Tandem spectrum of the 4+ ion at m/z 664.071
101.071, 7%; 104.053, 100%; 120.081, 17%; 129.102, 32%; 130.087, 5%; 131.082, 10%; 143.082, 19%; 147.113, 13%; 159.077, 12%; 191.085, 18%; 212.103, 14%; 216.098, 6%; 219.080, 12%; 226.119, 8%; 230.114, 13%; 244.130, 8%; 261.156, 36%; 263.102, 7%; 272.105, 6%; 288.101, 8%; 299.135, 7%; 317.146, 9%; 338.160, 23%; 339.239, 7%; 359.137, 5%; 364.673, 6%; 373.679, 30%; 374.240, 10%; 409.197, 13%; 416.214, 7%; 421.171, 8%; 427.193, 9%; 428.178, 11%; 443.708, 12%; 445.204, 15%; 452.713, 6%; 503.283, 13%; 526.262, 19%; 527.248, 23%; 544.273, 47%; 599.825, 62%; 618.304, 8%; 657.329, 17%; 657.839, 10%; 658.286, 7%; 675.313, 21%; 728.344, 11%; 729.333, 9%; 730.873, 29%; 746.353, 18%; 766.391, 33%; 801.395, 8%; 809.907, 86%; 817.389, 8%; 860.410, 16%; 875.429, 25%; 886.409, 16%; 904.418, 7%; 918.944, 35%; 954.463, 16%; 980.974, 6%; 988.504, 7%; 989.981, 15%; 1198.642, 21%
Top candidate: QSTQVMAASMSAFDPLKNQDEINK (confidence 99%)
Molecular formula: C111H181N31O40S2
Share of listed intensity explained: 85%
Backbone bonds with an ion: 19 of 23
Source protein: Protein TFG (TFG, Q92734)
Position in protein: 156-179
Protein's organism: Homo sapiens
Neutral mass: 2652.255 Da
Peaks accounted for: 147.113 [y1+]; 261.156 [y2+]; 131.082 [y2++]; 374.240 [y3+]; 503.283 [y4+]; 618.304 [y5+]; 860.410 [y7+]; 988.504 [y8+]; 1198.642 [y10+]; 599.825 [y10++]; 730.873 [y12++]; 766.391 [y13++]; 809.907 [y14++]; 875.429 [y15++]; 918.944 [y16++]; 989.981 [y18++]; 216.098 [b2+]; 317.146 [b3+]; 445.204 [b4+]; 544.273 [b5+]; 675.313 [b6+]; 746.353 [b7+]; 817.389 [b8+]; 904.418 [b9+]; 129.102 [y1-H2O+]; 130.087 [y1-NH3+]; 244.130 [y2-NH3+]; 801.395 [y14-NH3++]; 980.974 [y18-H2O++]; 299.135 [b3-H2O+]; 427.193 [b4-H2O+]; 428.178 [b4-NH3+]; 526.262 [b5-H2O+]; 527.248 [b5-NH3+]; 658.286 [b6-NH3+]; 728.344 [b7-H2O+]; 886.409 [b9-H2O+]; 101.071 [a1+]; 143.082 [internal AA]; 159.077 [internal AS]; 191.085 [internal SM-CO]; 212.103 [internal TQ-H2O]; 219.080 [internal SM]; 230.114 [internal TQ]; 263.102 [internal FD]; 339.239 [internal PLK]; 416.214 [internal STQV]; 421.171 [internal SAFD]; 104.053 [immonium M]; 120.081 [immonium F]

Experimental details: The analysed material came from Homo sapiens. The sample: strain: HEK293T; medium: DMEM with 10% fetal calf serum and 2 mM glutamine; method: Q Exactive, HCD, label-free. Peptides were generated by digestion with trypsin. The peptide ions were fragmented by HCD.